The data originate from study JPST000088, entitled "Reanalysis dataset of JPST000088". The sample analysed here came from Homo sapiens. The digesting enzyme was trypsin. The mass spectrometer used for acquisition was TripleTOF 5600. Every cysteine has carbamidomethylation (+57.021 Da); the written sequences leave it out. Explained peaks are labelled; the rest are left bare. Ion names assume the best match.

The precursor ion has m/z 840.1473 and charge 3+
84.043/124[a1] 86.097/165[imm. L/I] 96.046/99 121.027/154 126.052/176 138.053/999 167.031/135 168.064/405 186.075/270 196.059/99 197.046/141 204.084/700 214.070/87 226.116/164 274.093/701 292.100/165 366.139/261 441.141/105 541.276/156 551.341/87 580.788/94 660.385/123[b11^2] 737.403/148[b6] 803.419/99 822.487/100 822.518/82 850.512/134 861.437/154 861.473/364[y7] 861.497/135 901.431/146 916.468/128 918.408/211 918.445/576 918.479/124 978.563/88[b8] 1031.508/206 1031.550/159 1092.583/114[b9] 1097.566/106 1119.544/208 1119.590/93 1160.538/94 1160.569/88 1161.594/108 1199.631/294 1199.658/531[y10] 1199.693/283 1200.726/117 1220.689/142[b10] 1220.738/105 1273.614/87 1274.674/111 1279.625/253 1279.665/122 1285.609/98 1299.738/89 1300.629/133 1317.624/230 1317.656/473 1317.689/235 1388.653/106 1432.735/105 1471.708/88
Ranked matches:
1) [Gln->pyro-Glu]-QRLLGWIQNKVPQLPITNFNR [probable]
Elemental formula: C116H184N34O29
Calculated mass: 2517.3968 Da
Precursor error: +9.2 ppm
Share of listed intensity explained: 14%
Cleavages seen: 6 of 20
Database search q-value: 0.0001
Organism: Homo sapiens
Order taken from the database: Q1-W6, I7-Q8, P12-L14, P15-R21